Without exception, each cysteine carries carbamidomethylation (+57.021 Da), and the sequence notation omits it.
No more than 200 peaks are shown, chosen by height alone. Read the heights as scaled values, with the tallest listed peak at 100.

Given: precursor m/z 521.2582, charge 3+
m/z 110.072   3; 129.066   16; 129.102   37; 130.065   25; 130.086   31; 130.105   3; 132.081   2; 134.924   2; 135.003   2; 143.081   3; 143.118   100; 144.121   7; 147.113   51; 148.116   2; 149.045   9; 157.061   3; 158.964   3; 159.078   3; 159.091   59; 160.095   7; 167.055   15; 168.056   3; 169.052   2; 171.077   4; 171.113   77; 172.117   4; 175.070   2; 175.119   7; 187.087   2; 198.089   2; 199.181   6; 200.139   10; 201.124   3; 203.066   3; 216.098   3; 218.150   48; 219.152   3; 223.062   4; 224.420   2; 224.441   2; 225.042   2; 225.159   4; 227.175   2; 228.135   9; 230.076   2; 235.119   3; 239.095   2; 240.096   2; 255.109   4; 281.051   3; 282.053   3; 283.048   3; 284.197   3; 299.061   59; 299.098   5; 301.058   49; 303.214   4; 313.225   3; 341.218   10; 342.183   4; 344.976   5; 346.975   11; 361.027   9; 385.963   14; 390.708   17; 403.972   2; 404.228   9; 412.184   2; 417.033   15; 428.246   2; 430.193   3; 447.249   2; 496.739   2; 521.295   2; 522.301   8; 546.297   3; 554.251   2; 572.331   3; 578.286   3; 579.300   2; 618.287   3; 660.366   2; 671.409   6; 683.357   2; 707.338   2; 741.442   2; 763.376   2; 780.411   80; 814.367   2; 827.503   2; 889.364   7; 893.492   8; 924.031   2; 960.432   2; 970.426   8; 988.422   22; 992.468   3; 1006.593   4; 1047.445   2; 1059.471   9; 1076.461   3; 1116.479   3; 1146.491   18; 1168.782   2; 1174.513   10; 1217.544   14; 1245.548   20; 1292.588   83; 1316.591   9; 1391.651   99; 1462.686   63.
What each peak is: 143.118: a2, 1391.651: y12, 1292.588: y11, 171.113: b2, 1462.686: y13, 159.091: imm. W, 147.113: y1, 218.150: y2, 129.102: y1-H2O, 130.086: y1-NH3, 1217.544: y10-H2O, 200.139: y2-H2O, 404.228: y3, 228.135: int AVG, 144.121: a2 M+1, 160.095: imm. W M+1, 172.117: b2 M+1, 578.286: y5, 157.061: int SS-H2O, 618.287: y10^2, 201.124: y2-NH3, 219.152: y2 M+1, 992.468: y8, 130.105: y1-H2O M+1, 148.116: y1 M+1, 554.251: y9^2, 707.338: y6, 496.739: y8^2, 175.070: int SS
Interpretation: VAVGQDREESSWAK
Confidence in the match: almost certain, 99%
Molecular formula: C66H104N20O24
Precursor error: -0.3 ppm
Measured neutral mass: 1560.753 Da
Residues the ladder does not order: R7-E8

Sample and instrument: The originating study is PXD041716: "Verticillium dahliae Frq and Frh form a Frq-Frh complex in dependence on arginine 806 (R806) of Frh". The sample analysed here came from Verticillium dahliae JR2. Recorded for this sample: strain: JR2; material: mycelium; medium: simulated xylem medium; time: 2 days; extract: GFP pull-down eluate. Enzyme used for proteolysis: trypsin. Instrument for these spectra: Q Exactive HF. The software merged each recognised isotope cluster into one peak at charge 1.